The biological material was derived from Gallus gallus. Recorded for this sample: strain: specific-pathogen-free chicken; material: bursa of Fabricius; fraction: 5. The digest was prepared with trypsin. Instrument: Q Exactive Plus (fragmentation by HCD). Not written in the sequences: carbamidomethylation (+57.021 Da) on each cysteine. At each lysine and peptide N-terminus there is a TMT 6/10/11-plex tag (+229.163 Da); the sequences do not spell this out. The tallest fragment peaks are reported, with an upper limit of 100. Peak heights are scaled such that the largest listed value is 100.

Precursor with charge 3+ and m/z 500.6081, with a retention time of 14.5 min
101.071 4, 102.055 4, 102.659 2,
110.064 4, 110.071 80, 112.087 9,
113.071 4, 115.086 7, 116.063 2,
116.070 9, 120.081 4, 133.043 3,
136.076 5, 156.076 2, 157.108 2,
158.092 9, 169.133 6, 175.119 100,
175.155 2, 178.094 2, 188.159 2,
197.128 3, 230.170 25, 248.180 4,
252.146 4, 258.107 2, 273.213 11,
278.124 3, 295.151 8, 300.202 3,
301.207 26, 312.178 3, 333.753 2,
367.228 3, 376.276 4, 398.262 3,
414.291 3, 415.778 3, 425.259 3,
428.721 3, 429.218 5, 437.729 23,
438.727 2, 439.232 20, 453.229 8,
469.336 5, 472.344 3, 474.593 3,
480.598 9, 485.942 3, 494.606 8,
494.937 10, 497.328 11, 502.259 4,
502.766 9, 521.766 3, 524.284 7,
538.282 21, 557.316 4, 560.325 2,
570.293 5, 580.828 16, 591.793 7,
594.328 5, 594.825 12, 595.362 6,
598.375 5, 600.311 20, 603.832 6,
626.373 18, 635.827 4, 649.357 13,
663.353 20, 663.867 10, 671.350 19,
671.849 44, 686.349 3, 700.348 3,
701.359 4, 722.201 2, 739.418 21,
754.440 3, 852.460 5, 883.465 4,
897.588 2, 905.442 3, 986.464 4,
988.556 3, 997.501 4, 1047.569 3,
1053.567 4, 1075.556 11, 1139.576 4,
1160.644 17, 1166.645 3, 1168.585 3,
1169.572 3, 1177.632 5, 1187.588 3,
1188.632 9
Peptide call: APVEQEVAIHR and a sodium ion in place of a proton (+21.982 Da), position not fixed by the fragments
Confidence: very likely
Alternatives: nothing close
Source protein: Small ribosomal subunit protein uS10 (RPS20, F1NH93)
Residues: 9-19
Organism: Gallus gallus
Peaks accounted for: 101.071 = imm Q; 102.055 = imm E; 110.071 = imm H; 112.087 = imm R-17; 157.108 = y1-18; 158.092 = y1-17; 169.133 = int. PV-28; 175.119 = y1; 197.128 = int. PV; 230.170 = intact tag; 258.107 = int. EQ; 273.213 = a1; 295.151 = y2-17; 301.207 = b1; 312.178 = y2; 398.262 = b2; 425.259 = y3; 428.721 = y7-18^2; 429.218 = y7-17^2; 437.729 = y7^2; 469.336 = a3; 494.606 = precursor-18^3; 494.937 = precursor-17^3; 497.328 = b3; 502.259 = y8^2; 591.793 = y10-17^2; 595.362 = y5; 598.375 = a4; 600.311 = y10^2; 626.373 = b4; 663.353 = b10^2; 754.440 = b5; 905.442 = b6; 986.464 = y8-17; 1047.569 = a8; 1075.556 = b8; 1160.644 = a9; 1188.632 = b9